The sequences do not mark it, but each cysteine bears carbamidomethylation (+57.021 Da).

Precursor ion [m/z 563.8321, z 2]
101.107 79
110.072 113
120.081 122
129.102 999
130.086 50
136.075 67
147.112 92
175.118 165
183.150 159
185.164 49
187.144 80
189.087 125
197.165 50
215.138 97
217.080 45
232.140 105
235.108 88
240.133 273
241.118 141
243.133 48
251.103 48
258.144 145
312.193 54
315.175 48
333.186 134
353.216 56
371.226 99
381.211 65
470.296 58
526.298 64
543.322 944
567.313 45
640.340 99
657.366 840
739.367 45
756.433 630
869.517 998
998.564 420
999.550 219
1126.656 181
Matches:
1. KELVNPITGR: secure, 99%
PTMs: none
Molecular formula: C49H87N15O15
Precursor mass error: -0.9 ppm
Intensity explained: 71%
Backbone bonds with an ion: 8 of 9
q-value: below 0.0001
Protein match: Uncharacterized protein (HMPREF9195_00012, A0AA87NU35)
Neutral mass: 1125.650 Da
Residues the ladder does not order: P6-I7
Fragment annotation:
a1	101.107
y1	175.118
internal-IT-CO	187.144
internal-IT	215.138
y2	232.140
b2-H2O	240.133
b2-NH3	241.118
internal-EL	243.133
b2	258.144
internal-PIT	312.193
y3-H2O	315.175
y3	333.186
b3-H2O	353.216
b3	371.226
b4	470.296
y5-NH3	526.298
y5	543.322
b5-NH3	567.313
y6-NH3	640.340
y6	657.366
y7	756.433
y8	869.517
y9	998.564
parent	1126.656

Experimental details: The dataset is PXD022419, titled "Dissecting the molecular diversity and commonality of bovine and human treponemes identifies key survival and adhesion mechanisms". Conditions of this sample: material: cell pellet. Digestion was done with trypsin. The experiment used Q Exactive as its mass spectrometer.